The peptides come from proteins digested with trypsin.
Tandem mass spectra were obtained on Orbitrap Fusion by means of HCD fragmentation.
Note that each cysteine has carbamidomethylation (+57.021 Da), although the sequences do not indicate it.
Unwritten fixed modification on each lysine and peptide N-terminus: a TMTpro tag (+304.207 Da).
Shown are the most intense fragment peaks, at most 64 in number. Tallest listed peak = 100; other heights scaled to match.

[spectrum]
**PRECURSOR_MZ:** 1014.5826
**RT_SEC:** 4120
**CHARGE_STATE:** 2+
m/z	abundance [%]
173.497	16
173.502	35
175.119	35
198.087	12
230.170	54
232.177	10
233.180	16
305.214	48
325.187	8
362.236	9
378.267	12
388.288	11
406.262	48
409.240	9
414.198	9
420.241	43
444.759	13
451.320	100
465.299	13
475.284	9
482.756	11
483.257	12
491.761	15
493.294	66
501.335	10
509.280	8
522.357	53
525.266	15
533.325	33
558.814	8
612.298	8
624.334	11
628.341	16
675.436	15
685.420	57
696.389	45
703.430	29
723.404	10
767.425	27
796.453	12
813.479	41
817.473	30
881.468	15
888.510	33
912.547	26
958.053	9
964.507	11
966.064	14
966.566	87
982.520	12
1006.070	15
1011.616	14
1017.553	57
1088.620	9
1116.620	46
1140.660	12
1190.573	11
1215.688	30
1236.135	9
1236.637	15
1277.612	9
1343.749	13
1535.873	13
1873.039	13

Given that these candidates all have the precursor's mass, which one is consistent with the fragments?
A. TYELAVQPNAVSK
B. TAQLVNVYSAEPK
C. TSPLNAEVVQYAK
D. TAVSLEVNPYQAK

Best fit: C

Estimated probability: 99%
Fragment ions: 305.214 is tag ion, 325.187 is internal PLN, 378.267 is a1, 406.262 is b1, 414.198 is internal NAEV, 451.320 is y1, 465.299 is a2, 475.284 is b2-H2O, 493.294 is b2, 522.357 is y2, 525.266 is internal PLNAE, 624.334 is internal PLNAEV, 675.436 is a4, 685.420 is y3, 703.430 is b4, 796.453 is y4-NH3, 813.479 is y4, 817.473 is b5, 888.510 is b6, 912.547 is y5, 1006.070 is p-NH3(2+), 1011.616 is y6, 1017.553 is b7, 1088.620 is a8, 1116.620 is b8, 1140.660 is y7, 1215.688 is b9, 1343.749 is b10, 1535.873 is y11